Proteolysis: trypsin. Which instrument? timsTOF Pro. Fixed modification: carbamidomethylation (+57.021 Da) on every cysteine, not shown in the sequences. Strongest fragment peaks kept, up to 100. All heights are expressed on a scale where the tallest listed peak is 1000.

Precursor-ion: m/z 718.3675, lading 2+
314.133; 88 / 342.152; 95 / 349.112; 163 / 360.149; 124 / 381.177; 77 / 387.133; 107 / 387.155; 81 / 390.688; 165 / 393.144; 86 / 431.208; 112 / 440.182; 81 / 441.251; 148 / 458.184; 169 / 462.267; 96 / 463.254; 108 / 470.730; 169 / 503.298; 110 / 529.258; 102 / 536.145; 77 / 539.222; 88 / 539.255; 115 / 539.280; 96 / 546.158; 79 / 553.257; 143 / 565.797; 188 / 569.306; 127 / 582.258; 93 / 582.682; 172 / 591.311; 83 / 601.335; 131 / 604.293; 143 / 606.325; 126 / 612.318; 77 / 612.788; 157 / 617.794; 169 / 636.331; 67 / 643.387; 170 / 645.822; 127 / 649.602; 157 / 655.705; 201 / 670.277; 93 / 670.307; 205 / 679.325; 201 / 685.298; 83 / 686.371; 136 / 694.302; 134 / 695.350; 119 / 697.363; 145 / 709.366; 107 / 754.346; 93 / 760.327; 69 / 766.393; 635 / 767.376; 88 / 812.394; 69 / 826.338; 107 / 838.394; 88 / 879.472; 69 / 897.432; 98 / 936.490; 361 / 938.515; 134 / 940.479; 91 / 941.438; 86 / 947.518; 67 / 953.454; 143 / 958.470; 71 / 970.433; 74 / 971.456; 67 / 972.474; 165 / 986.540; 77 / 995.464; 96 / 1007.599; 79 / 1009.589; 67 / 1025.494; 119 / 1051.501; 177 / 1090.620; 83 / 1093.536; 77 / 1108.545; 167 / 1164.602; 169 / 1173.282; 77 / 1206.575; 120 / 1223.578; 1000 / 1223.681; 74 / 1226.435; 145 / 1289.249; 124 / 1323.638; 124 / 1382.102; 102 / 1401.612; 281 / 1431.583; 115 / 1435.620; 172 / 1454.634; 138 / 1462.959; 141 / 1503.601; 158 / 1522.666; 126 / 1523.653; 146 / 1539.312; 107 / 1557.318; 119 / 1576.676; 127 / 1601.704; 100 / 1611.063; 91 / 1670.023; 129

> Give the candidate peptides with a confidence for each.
{"LVDGDGLAMFELR": 0.99}

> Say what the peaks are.
1223.578 y11+; 766.393 y6+; 936.490 y8+; 1108.545 y10+; 695.350 y5+; 539.255 b6-H2O+; 709.366 p-H2O++; 879.472 y7+

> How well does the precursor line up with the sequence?
The calculated m/z is 718.3661, so the error is +1.9 ppm.

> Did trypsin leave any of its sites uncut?
Missed cleavages: none.